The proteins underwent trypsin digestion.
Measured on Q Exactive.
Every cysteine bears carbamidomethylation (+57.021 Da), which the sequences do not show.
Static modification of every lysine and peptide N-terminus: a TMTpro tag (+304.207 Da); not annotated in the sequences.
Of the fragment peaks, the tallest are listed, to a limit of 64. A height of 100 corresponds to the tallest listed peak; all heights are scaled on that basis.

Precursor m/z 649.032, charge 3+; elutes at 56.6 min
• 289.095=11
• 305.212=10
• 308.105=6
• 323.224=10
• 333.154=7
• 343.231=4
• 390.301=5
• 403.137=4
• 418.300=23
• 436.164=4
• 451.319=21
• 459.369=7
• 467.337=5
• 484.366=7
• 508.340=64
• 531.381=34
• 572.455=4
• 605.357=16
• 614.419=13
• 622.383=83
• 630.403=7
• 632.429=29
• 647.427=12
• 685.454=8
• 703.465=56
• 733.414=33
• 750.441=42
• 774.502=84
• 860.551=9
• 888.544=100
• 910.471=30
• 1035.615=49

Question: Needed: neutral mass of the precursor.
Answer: (m/z − 1.00728) × 3 = 1944.074 Da.

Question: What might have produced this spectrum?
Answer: LITAANFCQNGK (0.99)

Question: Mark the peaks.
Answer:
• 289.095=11 int CQ
• 305.212=10 intact tag
• 308.105=6 int FC
• 323.224=10 unassigned
• 333.154=7 int ANF
• 343.231=4 unassigned
• 390.301=5 a1
• 403.137=4 int CQN
• 418.300=23 b1
• 436.164=4 int FCQ
• 451.319=21 y1
• 459.369=7 unassigned
• 467.337=5 unassigned
• 484.366=7 unassigned
• 508.340=64 y2
• 531.381=34 b2
• 572.455=4 unassigned
• 605.357=16 y3-NH3
• 614.419=13 b3-H2O
• 622.383=83 y3
• 630.403=7 unassigned
• 632.429=29 b3
• 647.427=12 unassigned
• 685.454=8 b4-H2O
• 703.465=56 b4
• 733.414=33 y4-NH3
• 750.441=42 y4
• 774.502=84 b5
• 860.551=9 a6
• 888.544=100 b6
• 910.471=30 y5
• 1035.615=49 b7

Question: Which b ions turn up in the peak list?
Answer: b1, b2, b3, b4, b5, b6 and b7.